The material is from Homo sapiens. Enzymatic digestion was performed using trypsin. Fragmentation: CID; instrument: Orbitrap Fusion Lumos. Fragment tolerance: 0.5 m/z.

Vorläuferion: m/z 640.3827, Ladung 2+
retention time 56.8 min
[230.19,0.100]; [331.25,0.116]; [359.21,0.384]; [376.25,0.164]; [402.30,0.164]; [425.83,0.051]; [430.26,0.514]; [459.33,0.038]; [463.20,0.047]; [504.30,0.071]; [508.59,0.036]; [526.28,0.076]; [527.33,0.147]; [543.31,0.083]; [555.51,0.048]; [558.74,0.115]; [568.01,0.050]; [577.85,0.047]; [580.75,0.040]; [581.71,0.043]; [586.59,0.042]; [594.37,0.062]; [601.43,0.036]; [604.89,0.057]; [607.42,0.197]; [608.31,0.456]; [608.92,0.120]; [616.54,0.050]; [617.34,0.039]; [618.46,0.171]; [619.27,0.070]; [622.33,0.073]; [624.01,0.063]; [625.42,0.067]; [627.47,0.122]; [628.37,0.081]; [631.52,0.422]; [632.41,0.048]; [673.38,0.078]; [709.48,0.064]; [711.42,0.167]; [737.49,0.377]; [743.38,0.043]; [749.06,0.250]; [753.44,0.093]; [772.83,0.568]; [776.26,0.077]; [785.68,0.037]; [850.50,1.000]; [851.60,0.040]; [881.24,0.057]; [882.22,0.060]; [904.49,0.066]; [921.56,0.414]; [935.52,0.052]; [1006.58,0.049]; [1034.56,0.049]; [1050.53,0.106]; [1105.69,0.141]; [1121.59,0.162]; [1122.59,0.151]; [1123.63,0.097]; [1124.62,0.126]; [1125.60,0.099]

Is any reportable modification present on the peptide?
Yes; a TMT 6/10/11-plex tag on the N-terminus.

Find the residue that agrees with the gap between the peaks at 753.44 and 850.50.
A gap of 97.06 fits proline (P), residue mass 97.05.

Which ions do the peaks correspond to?
543.31 y5, 753.44 y7 +PL, 850.50 y8 +P, 425.83 y8++, 921.56 y9 +A, 359.21 b1 +(+229.16)-E, 430.26 b2 +A, 527.33 b3 +P, 737.49 b5 +PL, 935.52 b7 +PT, 1034.56 b8 +V, 1105.69 b9 +A, 526.28 y5-NH3, 904.49 y9-NH3, 331.25 a1, 402.30 a2, 709.48 a5, 1006.58 a8, 631.52 p-H2O++, 851.60 y8 isotope

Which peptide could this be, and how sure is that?
(+229.16)-EAPPLPTVAR 99%

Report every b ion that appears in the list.
b1, b2, b3, b5, b7, b8 and b9.

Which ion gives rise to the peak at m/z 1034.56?
The ion at m/z 1034.56 is b8, corresponding to the first 8 residues (EAPPLPTV), charge 1+.

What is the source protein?
Serine/threonine-protein phosphatase 6 regulatory subunit 2 (PPP6R2, O75170), residues 851 to 860.